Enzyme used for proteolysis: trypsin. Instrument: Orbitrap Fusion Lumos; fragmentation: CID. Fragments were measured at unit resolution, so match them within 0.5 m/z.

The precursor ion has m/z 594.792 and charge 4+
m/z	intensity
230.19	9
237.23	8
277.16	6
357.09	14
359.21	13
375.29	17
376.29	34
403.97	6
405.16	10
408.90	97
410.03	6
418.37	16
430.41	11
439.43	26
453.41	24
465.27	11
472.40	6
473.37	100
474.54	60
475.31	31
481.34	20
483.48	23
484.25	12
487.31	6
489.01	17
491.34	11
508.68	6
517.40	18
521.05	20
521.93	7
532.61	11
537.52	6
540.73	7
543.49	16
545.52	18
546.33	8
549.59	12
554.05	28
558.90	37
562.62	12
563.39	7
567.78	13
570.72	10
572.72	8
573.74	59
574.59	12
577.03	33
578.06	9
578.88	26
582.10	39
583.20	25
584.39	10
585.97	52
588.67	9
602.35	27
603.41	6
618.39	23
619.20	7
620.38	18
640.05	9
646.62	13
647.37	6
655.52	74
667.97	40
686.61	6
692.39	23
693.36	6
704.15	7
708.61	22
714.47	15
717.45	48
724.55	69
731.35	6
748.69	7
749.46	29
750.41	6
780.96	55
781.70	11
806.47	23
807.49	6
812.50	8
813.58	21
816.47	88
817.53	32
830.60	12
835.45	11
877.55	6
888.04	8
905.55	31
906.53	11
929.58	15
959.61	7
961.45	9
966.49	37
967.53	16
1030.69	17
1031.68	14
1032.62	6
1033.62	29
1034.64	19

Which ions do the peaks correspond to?
m/z 376.29: y3 +NSR
m/z 749.46: y6 +M[Oxidation]PE
m/z 375.29: y6++
m/z 961.45: y8 +PD
m/z 618.39: y10++ +HH
m/z 667.97: y11++ +V
m/z 724.55: y12++ +L
m/z 780.96: y13++ +L
m/z 830.60: y14++ +V
m/z 717.45: b4
m/z 816.47: b5 +V
m/z 929.58: b6 +L
m/z 640.05: b9++ +LVH
m/z 708.61: b10++ +H
m/z 487.31: y4-H2O
m/z 731.35: y6-H2O
m/z 359.21: y3-NH3 or b4++
m/z 602.35: y5 or b3
m/z 750.41: y6 iso1
m/z 817.53: b5 iso1

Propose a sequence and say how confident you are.
[TMT6plex]-DEQDVLLVHHPDM[Oxidation]PENSR
Conf.: 99%

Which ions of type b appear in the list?
b4, b5, b6, b9 and b10.

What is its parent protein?
GTPase Era, mitochondrial (ERAL1, O75616), residues 95 to 112.

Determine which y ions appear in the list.
y3, y6, y8, y10, y11, y12, y13 and y14.